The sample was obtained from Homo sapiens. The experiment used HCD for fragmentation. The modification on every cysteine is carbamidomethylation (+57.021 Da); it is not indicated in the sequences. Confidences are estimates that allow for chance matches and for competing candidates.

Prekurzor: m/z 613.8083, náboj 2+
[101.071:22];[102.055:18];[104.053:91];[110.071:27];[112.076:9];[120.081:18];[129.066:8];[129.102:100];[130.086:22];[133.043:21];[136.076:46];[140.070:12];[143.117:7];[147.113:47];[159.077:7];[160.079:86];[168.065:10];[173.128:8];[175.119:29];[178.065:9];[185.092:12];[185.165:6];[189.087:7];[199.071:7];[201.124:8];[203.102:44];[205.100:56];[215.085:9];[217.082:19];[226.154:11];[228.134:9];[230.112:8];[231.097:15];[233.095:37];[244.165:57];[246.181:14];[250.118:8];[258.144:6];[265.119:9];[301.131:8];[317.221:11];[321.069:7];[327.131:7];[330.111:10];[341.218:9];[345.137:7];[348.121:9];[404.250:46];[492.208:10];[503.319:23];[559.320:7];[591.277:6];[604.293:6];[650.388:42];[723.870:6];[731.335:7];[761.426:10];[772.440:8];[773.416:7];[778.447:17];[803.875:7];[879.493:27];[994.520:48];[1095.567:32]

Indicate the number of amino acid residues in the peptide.
Its length is 11 residues.

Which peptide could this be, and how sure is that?
MTDTQFVSAVK [0.99]

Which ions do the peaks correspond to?
101.071 is Q immonium | 104.053 is M immonium | 120.081 is F immonium | 129.102 is y(1)-H2O | 130.086 is y(1)-NH3 | 147.113 is y(1) | 159.077 is internal SA | 189.087 is internal TD-CO | 199.071 is internal TD-H2O | 205.100 is a(2) | 215.085 is b(2)-H2O | 217.082 is internal TD | 230.112 is internal TQ | 233.095 is b(2) | 246.181 is y(2) | 258.144 is internal VSA | 317.221 is y(3) | 330.111 is b(3)-H2O | 348.121 is b(3) | 404.250 is y(4) | 492.208 is internal DTQF | 503.319 is y(5) | 650.388 is y(6) | 761.426 is y(7)-NH3 | 778.447 is y(7) | 879.493 is y(8) | 994.520 is y(9) | 1095.567 is y(10)

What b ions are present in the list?
b2 and b3.

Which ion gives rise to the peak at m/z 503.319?
That's y(5) at m/z 503.319, in other words the last 5 residues (VSAVK), charge 1+.

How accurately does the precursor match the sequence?
The calculated m/z is 613.8079, so the error is +0.6 ppm.